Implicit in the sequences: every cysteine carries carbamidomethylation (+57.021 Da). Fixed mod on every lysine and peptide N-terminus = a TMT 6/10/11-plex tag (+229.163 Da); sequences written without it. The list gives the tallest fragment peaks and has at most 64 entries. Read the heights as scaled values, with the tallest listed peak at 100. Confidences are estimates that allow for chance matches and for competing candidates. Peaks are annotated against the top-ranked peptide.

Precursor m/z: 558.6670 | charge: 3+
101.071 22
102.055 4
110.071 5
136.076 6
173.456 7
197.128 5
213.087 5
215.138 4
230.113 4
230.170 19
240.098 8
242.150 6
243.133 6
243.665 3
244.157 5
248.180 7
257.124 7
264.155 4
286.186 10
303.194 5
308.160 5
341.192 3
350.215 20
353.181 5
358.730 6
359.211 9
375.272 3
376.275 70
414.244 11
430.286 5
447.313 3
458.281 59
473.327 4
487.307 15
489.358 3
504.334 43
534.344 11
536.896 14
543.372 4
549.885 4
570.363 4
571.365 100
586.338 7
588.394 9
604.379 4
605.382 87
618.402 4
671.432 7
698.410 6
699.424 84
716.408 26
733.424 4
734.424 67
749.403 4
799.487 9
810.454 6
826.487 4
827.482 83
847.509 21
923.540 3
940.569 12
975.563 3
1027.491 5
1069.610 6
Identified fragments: b3+ (571.365); y3+ (605.382); b4+ (699.424); b5+ (827.482); y1+ (376.275); y4+ (734.424); b2+ (458.281); y2+ (504.334); y4-H2O+ (716.408); imm(Q) (101.071); y5+ (847.509); cleaved tag (230.170); y2-NH3+ (487.307); b6+ (940.569); b1+ (359.211); a5+ (799.487); a4+ (671.432); int(QQ) (257.124); int(LQ) (242.150); b7+ (1069.610); b5-NH3+ (810.454); int(LE) (243.133); y3++ (303.194); y2-NH3++ (244.157); a2+ (430.286); a3+ (543.372); imm(E) (102.055); int(TQ) (230.113); int(LE-CO) (215.138); b6-NH3+ (923.540); y6+ (975.563)
Rank 1: EVLQQLETQK (secure, 99%)
Modifications: only the fixed ones | Molecular formula: C68[13C]8H130N16[15N]2O23 | Intensity explained: 80% | Bond coverage: 9 of 9 | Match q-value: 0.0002 | From protein: Geranylgeranyl transferase type-2 subunit alpha (RABGGTA, Q92696) | Taxon: Homo sapiens | Precursor neutral mass: 1672.979 Da

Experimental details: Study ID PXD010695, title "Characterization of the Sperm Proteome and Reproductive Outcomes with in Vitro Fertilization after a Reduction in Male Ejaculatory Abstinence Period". Sample: Homo sapiens. Sample details: material: sperm from semen; clinical group: normal. The digesting enzyme was trypsin. Fragmentation: HCD; instrument: Orbitrap Fusion.